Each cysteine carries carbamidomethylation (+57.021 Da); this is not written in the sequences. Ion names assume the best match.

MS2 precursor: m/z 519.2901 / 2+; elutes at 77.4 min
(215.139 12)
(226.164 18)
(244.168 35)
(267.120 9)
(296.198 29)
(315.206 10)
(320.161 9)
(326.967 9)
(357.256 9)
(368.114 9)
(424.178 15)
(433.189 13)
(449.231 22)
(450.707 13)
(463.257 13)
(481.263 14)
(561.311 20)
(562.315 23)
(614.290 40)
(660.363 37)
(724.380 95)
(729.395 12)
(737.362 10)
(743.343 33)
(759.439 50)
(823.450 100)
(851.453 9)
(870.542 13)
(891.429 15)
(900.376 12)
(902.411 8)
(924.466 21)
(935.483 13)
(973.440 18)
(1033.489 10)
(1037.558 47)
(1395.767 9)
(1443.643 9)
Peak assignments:
ion	m/z
y7	823.450
y6	724.380
y2	244.168
b3-H2O	296.198
y5	561.311
b2	215.139
y3	357.256
Proposed peptide: LTVYGM[Oxidation]LPK
Estimated confidence: confident, 99%
Modified residues: oxidation on M6; Elemental formula: C48H80N10O13S; Calculated mass: 1036.5627 Da; Explained intensity: 36%; Bonds covered: 5 of 8; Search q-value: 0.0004; From protein: Large ribosomal subunit protein uL13m (mrpl13.S, Q5M780); Protein positions: 106-114

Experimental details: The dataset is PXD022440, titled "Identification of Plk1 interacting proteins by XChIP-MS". Sample from Xenopus laevis. Enzymatic digestion was performed using trypsin. Acquired on TripleTOF 4600.